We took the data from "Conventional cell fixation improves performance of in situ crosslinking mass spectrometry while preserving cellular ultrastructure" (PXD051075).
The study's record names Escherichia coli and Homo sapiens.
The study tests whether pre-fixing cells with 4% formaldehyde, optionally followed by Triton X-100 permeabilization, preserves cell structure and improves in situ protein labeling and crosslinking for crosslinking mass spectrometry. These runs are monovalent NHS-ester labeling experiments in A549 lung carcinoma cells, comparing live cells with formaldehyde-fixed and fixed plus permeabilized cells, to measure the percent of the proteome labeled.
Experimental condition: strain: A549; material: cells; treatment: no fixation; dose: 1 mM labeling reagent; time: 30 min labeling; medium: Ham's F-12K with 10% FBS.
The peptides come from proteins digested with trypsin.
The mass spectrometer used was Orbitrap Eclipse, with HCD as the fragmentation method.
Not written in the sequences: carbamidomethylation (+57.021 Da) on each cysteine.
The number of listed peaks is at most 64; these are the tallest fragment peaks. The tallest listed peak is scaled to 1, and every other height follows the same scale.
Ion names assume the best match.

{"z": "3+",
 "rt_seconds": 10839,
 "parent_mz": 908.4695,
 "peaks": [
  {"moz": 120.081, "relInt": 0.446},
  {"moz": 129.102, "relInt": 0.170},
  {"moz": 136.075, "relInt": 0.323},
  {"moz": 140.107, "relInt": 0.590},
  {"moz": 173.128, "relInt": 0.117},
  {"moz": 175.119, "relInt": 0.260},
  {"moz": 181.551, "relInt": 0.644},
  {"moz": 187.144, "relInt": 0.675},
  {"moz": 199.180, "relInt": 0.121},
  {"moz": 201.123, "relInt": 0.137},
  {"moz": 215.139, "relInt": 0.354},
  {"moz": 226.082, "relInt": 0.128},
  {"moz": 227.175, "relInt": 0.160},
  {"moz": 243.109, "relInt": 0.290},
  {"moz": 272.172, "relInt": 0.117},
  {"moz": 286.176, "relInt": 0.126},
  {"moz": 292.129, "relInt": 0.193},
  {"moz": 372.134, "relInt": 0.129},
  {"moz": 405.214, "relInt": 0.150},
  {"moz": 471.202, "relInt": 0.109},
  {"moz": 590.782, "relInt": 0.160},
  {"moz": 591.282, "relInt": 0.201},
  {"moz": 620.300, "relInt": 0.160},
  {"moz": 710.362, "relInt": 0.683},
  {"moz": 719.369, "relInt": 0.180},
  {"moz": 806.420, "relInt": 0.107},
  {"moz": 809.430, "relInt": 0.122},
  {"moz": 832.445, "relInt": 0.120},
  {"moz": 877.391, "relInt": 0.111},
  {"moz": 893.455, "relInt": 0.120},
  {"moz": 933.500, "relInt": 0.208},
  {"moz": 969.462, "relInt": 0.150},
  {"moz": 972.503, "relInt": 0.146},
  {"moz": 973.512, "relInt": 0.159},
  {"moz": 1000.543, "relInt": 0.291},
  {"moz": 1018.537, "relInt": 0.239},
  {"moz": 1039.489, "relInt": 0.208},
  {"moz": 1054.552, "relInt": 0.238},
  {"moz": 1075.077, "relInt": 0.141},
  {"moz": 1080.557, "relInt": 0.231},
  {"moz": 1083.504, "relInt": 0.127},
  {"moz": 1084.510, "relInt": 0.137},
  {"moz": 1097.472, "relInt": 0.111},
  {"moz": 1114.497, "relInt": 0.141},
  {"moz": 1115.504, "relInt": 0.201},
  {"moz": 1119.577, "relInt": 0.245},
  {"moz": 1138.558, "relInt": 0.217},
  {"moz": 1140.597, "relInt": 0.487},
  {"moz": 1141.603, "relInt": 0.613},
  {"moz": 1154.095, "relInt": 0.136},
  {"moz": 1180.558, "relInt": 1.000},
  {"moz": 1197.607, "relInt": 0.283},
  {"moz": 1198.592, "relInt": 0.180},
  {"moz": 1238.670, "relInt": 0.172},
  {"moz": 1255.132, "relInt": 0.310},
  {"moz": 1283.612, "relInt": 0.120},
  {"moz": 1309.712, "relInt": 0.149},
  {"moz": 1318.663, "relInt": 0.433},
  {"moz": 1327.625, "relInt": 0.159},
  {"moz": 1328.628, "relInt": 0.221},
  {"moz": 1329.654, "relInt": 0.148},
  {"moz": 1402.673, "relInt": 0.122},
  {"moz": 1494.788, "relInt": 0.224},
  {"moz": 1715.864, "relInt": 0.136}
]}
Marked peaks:
  129.102 y_1-H2O
  136.075 Y immonium
  187.144 a_2
  215.139 b_2
  286.176 b_3
  1018.537 y_19++
  1054.552 y_10
  1075.077 y_20++
  1238.670 y_11
  1255.132 y_23++
  1309.712 y_12
  1494.788 y_14
Sequence: TIAECLADELINAAK[Propionyl]GSSNSYAIKK
Match probability: 40%
Competing matches: -